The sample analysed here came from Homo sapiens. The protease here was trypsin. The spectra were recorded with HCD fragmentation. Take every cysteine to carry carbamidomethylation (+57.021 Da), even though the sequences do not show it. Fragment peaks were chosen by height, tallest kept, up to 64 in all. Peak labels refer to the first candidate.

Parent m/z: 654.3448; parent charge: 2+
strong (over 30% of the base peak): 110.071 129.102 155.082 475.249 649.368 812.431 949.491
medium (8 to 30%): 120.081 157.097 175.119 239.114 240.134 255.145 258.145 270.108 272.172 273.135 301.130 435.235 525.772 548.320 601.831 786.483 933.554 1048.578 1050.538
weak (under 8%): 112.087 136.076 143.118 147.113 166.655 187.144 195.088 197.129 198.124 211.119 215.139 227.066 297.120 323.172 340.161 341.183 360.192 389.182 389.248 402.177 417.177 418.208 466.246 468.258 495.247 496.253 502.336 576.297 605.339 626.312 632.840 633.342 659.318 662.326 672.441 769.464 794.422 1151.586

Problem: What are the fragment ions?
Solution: {"175.119": "y1 +R", "272.172": "y2 +P", "435.235": "y3 +Y", "548.320": "y4 +I", "649.368": "y5 +T", "812.431": "y6 +Y", "949.491": "y7 +H", "475.249": "y7++", "1050.538": "y8 +T", "525.772": "y8++", "1151.586": "y9 +T", "576.297": "y9++", "157.097": "b1 +(+43.01)-I", "258.145": "b2 +T", "496.253": "b4 +TH", "659.318": "b5 +Y", "255.145": "y2-NH3", "418.208": "y3-NH3", "794.422": "y6-H2O", "466.246": "y7-H2O++", "240.134": "b2-H2O", "341.183": "b3-H2O", "129.102": "a1", "468.258": "a4", "187.144": "internal TI-CO", "197.129": "internal TI-H2O", "211.119": "internal TH-CO", "215.139": "internal TI", "239.114": "internal TH", "273.135": "internal HY-CO", "301.130": "internal HY", "340.161": "internal TTH", "402.177": "internal THY", "110.071": "immonium H", "112.087": "immonium R-NH3", "136.076": "immonium Y"}

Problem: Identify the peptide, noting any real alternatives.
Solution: (+43.01)-ITTHYTIYPR
Assignment confidence: 99%

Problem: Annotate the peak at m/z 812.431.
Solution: m/z: 812.431 | Ion: y6 | Description: the last 6 residues (YTIYPR), charge 1+

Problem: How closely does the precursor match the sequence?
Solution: We calculate m/z 654.3408, so the error is +6.2 ppm.

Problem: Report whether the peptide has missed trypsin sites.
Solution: None present.

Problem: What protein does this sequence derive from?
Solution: Electron transfer flavoprotein-ubiquinone oxidoreductase, mitochondrial (ETFDH, Q16134), residues 42 to 51.